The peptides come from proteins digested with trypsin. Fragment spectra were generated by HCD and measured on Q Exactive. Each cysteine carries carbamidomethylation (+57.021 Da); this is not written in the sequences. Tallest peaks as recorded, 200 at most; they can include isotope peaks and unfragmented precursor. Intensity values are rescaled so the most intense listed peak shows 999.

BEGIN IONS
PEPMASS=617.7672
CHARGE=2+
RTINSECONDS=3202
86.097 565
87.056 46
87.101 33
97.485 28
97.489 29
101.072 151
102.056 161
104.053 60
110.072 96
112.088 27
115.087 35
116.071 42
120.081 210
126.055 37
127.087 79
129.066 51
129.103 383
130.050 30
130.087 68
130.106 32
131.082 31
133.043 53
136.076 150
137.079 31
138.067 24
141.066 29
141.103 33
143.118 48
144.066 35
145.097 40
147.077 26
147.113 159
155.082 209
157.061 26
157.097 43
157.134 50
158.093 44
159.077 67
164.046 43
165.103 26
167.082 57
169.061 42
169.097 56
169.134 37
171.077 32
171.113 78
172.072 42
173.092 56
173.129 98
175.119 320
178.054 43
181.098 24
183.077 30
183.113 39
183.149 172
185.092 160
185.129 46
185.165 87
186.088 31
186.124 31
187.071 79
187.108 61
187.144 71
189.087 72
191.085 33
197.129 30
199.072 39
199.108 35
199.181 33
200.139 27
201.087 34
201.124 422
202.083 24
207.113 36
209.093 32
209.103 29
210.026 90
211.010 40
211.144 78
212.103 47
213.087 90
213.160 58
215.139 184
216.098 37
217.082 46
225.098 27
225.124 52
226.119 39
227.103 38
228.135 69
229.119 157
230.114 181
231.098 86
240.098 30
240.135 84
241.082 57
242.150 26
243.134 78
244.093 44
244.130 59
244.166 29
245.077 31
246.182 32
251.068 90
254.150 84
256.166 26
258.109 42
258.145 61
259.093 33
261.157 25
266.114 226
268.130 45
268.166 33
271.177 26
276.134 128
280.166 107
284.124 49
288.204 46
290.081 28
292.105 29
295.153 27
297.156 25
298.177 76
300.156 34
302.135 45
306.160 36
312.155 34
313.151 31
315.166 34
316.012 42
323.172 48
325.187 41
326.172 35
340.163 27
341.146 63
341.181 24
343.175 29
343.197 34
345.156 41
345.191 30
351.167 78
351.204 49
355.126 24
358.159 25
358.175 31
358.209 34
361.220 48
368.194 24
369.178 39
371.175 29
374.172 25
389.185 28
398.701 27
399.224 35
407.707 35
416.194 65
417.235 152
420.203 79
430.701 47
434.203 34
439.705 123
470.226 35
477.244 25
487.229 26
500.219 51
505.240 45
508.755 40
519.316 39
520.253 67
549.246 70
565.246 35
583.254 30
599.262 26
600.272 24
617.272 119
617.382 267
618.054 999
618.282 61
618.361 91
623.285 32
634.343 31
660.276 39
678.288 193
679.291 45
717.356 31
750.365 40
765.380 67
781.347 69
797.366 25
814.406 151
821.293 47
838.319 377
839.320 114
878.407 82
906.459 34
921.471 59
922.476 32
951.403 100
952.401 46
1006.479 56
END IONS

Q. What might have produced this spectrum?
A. EGPLCEENMR
Certainty: firm

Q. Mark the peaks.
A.
- 175.12: y1
- 306.16: y2
- 420.20: y3
- 549.25: y4
- 678.29: y5
- 838.32: y6
- 951.40: y7
- 187.07: b2
- 284.12: b3
- 158.09: y1-NH3
- 660.28: y5-H2O
- 821.29: y6-NH3
- 169.06: b2-H2O
- 266.11: b3-H2O
- 102.06: a1
- 159.08: a2
- 268.17: int GPL
- 371.18: int PLC
- 500.22: int PLCE
- 86.10: immonium L/I
- 87.06: immonium N
- 104.05: immonium M
- 112.09: immonium R-NH3
- 133.04: immonium C(cam)
- 87.10: immonium L/I+i
- 679.29: y5+i
- 839.32: y6+i
- 952.40: y7+i

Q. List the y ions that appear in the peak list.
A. y1, y2, y3, y4, y5, y6 and y7.

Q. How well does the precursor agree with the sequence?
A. Referenced to the computed m/z of 617.7632, the error is +6.5 ppm.

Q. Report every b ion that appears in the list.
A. b2 and b3.

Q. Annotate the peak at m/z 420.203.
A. What appears at m/z 420.203 is y3, namely the last 3 residues (NMR), charge 1+.